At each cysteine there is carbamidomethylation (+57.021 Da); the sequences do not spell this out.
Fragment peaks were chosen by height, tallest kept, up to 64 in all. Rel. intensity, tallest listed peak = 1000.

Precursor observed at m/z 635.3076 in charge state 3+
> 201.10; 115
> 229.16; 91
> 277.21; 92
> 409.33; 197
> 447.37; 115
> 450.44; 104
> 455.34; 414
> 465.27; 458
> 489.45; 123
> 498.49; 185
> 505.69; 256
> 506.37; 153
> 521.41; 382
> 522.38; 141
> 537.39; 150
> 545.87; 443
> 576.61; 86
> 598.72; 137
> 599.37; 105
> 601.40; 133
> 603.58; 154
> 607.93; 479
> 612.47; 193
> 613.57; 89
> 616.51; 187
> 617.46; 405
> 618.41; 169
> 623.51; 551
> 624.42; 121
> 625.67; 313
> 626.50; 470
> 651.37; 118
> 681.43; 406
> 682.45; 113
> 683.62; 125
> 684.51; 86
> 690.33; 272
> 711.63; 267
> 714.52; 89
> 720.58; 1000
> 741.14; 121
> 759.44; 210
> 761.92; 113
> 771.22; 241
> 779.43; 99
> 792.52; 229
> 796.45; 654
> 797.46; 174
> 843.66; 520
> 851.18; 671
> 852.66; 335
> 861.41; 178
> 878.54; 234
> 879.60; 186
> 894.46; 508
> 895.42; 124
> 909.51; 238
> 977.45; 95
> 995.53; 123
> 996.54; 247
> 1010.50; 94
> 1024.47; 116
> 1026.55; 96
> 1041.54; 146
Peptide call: AEYTPQGFTLDGSSFVGK - 99%
Mods: none; Elemental formula: C86H126N20O29; Calculated mass: 1902.9000 Da; Mass error: +0.5 ppm; Backbone bonds with an ion: 12 of 17; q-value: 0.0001; Organism: Magallana gigas; Neutral mass: 1902.901 Da; Residues the ladder does not order: A1-E2, P5-Q6, G7-F8, F15-V16, G17-K18
Fragment matches: y4 450.44; y5 537.39; y6 624.42; y7 681.43; y8 796.45; y9 909.51; y9^2+ 455.34; y10 1010.50; y12^2+ 607.93; y14^2+ 720.58; y15^2+ 771.22; y16^2+ 852.66; b2 201.10; b4 465.27; b6 690.33; b8 894.46; b9 995.53; b9^2+ 498.49; b11^2+ 612.47; b16^2+ 851.18; y8-17 779.43; b9-18 977.45; b9-18^2+ 489.45; b10-18^2+ 545.87; b15-18^2+ 792.52; y7 M+1 682.45; y8 M+1 797.46; b8 M+1 895.42

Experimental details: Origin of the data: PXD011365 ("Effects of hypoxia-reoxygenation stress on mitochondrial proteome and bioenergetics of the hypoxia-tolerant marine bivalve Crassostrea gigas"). The material is from Magallana gigas. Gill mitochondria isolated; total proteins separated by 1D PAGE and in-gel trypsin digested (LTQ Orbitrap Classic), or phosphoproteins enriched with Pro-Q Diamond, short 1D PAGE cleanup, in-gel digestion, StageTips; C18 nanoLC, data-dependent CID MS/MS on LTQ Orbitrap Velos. Conditions of this sample: material: gill mitochondria; extract: phosphoprotein-enriched mitochondrial proteins. Protease used: trypsin. Ion dissociation was performed by CID. Low-resolution MS/MS; allow 0.5 m/z on fragment masses.